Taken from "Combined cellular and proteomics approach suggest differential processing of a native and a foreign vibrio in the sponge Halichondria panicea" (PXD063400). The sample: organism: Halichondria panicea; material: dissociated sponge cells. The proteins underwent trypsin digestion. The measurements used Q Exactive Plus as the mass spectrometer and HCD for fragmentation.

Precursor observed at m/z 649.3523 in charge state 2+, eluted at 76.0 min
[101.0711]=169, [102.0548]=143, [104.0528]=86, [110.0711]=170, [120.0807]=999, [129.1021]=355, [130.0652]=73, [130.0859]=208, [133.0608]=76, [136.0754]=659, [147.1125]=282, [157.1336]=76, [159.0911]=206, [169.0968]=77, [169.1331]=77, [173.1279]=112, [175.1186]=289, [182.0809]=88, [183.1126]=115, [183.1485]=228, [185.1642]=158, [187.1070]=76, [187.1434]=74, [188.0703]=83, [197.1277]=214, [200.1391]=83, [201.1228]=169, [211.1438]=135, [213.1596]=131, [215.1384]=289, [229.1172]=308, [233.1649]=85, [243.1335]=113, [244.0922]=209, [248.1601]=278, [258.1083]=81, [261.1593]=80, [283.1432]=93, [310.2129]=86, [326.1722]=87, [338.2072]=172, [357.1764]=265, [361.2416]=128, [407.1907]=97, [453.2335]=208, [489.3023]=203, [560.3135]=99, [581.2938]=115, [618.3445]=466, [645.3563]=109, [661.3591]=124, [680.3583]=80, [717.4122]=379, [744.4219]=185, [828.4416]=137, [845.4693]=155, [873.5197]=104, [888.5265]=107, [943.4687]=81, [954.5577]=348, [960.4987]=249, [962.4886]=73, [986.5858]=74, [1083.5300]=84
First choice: (pyro)-QLLDQVEQITK
How sure: 99%
Mods: cyclisation to pyroglutamate on the N-terminus
Calculated mass: 1296.6925 Da
Share of listed intensity explained: 38%
Neutral mass: 1296.690 Da
Peak assignments: 101.0711 immonium Q; 102.0548 immonium E; 129.1021 y(1)-H2O; 130.0859 y(1)-NH3; 147.1125 y(1); 197.1277 a(2); 248.1601 y(2); 310.2129 a(3); 338.2072 b(3); 357.1764 internal-LDQ; 361.2416 y(3); 453.2335 b(4); 489.3023 y(4); 581.2938 b(5); 618.3445 y(5); 680.3583 b(6); 717.4122 y(6); 828.4416 y(7)-NH3; 845.4693 y(7); 943.4687 y(8)-NH3; 960.4987 y(8)